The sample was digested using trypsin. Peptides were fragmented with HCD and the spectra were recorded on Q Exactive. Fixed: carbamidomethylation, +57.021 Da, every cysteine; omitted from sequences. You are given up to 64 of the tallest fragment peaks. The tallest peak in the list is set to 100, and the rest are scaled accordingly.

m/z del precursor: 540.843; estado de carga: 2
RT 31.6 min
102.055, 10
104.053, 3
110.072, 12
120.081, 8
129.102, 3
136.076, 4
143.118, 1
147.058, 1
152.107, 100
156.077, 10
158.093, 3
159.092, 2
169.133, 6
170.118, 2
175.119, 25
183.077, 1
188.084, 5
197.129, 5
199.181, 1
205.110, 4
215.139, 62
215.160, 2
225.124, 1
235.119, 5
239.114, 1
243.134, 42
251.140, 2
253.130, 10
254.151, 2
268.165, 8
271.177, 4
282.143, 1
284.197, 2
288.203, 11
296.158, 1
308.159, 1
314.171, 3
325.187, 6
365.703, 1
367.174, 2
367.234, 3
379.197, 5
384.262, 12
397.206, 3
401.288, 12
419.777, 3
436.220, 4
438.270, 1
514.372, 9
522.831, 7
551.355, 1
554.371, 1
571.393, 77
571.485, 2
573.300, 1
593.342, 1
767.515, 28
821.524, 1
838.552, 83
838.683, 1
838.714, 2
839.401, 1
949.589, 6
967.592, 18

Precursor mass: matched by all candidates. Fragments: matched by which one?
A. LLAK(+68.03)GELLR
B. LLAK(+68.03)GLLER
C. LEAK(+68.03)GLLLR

C, peptide LEAK(+68.03)GLLLR. b and y ions matched: 5 for A, 3 for B and 12 for C.

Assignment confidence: near certain, 99%
Fragment assignments:
- y1, 175.119
- y2, 288.203
- y3, 401.288
- y4, 514.372
- y5, 571.393
- y6, 767.515
- y6++, 384.262
- y7, 838.552
- y7++, 419.777
- y8, 967.592
- b2, 243.134
- b3, 314.171
- y1-NH3, 158.093
- y2-NH3, 271.177
- y5-NH3, 554.371
- y7-NH3, 821.524
- y8-H2O, 949.589
- b2-H2O, 225.124
- b3-H2O, 296.158
- a2, 215.139
- int(K(+68.03)G), 254.151
- int(AK(+68.03)), 268.165
- int(GLL), 284.197
- int(AK(+68.03)G), 325.187
- int(K(+68.03)GL), 367.234
- int(EAK(+68.03)-H2O), 379.197
- int(EAK(+68.03)), 397.206
- int(AK(+68.03)GL), 438.270
- immonium E, 102.055